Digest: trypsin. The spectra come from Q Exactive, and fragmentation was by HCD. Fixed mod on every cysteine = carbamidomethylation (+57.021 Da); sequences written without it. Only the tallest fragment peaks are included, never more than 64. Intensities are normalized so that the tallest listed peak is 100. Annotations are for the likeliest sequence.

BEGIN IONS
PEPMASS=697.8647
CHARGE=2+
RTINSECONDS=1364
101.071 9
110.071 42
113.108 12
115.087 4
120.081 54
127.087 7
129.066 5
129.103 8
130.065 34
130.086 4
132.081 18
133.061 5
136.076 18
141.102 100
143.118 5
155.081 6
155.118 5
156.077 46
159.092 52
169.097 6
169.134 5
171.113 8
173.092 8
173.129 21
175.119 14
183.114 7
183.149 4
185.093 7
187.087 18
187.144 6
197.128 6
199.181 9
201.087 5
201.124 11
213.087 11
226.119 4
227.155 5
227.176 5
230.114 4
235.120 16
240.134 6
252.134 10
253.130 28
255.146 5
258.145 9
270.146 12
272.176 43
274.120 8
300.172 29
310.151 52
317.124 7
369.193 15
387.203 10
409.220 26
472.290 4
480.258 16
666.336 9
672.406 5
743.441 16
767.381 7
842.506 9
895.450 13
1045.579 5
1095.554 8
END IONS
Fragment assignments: 156.077 = y1; 253.130 = y2; 310.151 = y3; 409.220 = y4; 480.258 = y5; 666.336 = y6; 767.381 = y7; 895.450 = y9; 1095.554 = y11; 300.172 = b2; 387.203 = b3; 235.120 = y2-H2O; 369.193 = b3-H2O; 272.176 = a2; 101.071 = int(GA-CO); 127.087 = int(GP-CO); 129.066 = int(GA); 143.118 = int(LG-CO); 155.081 = int(GP); 171.113 = int(LG); 173.092 = int(AT); 173.129 = int(SL-CO); 183.114 = int(SL-H2O); 201.124 = int(SL); 230.114 = int(GAT); 240.134 = int(SLG-H2O); 258.145 = int(SLG); 274.120 = int(WS); 110.071 = imm(H); 159.092 = imm(W)
Candidate peptides:
1) IWSLGATWAVGPH [99%]
Chemical formula: C67H95N17O16
Explained intensity: 54%
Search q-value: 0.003
Stretches of unproven order: I1-W2, G5-A6